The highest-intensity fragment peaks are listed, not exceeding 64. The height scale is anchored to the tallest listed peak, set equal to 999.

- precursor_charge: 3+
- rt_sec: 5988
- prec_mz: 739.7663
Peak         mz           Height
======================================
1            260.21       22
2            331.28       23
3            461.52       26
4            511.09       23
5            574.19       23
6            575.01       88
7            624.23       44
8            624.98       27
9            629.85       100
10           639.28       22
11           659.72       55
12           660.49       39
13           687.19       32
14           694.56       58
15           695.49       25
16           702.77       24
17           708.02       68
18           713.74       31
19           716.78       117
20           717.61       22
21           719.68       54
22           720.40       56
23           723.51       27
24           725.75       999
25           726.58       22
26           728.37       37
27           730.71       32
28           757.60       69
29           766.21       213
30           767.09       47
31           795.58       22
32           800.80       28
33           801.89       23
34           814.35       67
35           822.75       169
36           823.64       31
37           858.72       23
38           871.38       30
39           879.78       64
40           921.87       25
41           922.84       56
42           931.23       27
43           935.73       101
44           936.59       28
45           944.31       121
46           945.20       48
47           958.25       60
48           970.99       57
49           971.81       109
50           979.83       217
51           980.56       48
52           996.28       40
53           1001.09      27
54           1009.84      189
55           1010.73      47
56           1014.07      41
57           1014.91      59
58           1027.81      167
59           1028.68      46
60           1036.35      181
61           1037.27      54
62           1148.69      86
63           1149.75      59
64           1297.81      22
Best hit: (carb)-RPTIGRPIANAGALVLNEALK [0.80]; else other [0.20]
Peaks accounted for: 260.21: y2, 331.28: y3, 574.19: y5, 629.85: b18^3, 716.78: b14^2, 766.21: b15^2, 822.75: b16^2, 944.31: b18^2, 979.83: b19^2, 1009.84: y20^2, 1027.81: y10 or b20-17^2, 1036.35: b20^2

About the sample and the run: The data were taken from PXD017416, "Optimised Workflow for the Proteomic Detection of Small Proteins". Organism of origin: Bacillus subtilis subsp. subtilis str. 168. Recorded for this sample: strain: 168 trp+; material: cells; extract: Lys-C digest; method: LTQ Orbitrap Elite, CID. Fragmentation: CID. Fragments were measured at unit resolution, so match them within 0.5 m/z.